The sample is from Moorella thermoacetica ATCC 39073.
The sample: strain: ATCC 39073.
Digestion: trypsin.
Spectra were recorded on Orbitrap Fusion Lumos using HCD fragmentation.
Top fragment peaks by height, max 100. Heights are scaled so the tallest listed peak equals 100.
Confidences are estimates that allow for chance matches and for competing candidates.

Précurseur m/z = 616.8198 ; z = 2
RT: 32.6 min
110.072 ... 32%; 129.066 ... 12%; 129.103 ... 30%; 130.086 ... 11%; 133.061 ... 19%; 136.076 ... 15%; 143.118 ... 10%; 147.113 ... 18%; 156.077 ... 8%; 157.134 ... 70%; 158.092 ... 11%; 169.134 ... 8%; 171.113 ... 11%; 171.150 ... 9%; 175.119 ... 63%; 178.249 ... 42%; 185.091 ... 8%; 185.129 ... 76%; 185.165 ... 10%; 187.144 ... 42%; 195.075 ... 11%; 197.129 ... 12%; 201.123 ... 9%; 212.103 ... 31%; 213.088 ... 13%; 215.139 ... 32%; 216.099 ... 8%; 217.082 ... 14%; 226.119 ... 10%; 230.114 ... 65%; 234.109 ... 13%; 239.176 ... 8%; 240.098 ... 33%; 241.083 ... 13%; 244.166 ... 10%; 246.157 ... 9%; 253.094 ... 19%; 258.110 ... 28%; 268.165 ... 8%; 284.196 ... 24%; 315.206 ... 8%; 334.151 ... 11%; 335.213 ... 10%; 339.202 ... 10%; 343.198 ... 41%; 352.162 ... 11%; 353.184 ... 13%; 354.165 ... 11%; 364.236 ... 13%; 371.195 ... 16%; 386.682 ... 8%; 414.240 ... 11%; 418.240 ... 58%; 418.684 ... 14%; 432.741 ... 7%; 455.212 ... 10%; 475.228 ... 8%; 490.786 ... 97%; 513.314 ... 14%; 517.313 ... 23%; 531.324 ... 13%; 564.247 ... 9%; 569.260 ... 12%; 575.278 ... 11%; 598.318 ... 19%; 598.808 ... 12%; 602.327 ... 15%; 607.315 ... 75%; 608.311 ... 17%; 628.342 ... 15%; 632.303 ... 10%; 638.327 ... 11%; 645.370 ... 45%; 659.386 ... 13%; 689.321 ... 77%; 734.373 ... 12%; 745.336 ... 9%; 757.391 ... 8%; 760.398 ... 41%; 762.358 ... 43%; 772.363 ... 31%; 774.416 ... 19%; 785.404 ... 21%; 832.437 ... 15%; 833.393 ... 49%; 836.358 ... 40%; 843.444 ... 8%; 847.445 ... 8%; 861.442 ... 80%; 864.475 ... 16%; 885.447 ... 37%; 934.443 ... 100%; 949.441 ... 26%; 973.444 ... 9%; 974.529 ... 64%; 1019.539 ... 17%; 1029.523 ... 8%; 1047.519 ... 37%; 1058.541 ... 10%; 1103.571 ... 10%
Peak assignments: {"y1": 175.12, "y5": 575.28, "y6": 632.30, "y7": 689.32, "y8": 836.36, "y8++": 418.68, "y9": 949.44, "y9++": 475.23, "b2": 185.13, "b3": 284.20, "y1-NH3": 158.09, "y8-CH4SO": 772.36, "y8-CH4SO++": 386.68, "y9-CH4SO": 885.45, "a2": 157.13, "parent-NH3++": 608.31}
What it could be:
1. IAVLM[+15.9949]GGPSSER: highly likely
Elemental formula: C51H89N15O18S
Explained intensity: 22%
Order not shown by the fragments: I1-A2, P8-E11
Probably mixed in: QELTDQVGSVR/2 at m/z 616.31, with b2 258.11, b3 371.20, y4 418.24, y5 517.31, y6 645.37, y7 760.40, y8 861.44, y9 974.53, y10 1103.57